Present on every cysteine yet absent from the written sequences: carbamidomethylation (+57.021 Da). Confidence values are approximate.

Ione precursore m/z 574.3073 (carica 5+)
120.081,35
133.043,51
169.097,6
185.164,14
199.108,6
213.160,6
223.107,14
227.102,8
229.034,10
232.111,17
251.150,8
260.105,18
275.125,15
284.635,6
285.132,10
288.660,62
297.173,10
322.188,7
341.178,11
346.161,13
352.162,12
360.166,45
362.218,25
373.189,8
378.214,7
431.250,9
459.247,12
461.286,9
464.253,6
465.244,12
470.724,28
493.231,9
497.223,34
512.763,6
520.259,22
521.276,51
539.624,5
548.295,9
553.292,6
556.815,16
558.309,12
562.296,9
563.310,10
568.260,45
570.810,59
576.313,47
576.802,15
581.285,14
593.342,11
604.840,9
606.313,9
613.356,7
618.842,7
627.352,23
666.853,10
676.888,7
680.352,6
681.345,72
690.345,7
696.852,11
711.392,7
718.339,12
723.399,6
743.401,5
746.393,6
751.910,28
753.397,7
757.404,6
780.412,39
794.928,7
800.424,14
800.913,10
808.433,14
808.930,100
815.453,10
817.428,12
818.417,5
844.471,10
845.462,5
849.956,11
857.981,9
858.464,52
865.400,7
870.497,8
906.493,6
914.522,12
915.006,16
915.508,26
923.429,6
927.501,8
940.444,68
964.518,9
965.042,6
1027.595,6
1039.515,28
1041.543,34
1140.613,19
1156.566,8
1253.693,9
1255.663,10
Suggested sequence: no confident match
Neutral mass: 2866.500 Da

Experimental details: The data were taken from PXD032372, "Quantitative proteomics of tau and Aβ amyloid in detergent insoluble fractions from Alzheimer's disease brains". The sample under study is from Homo sapiens. Experimental condition: material: frontal cortex; clinical group: Alzheimer's disease. Proteins were subjected to digestion with Lys-N. Tandem mass spectra were obtained on Orbitrap Eclipse by means of HCD fragmentation.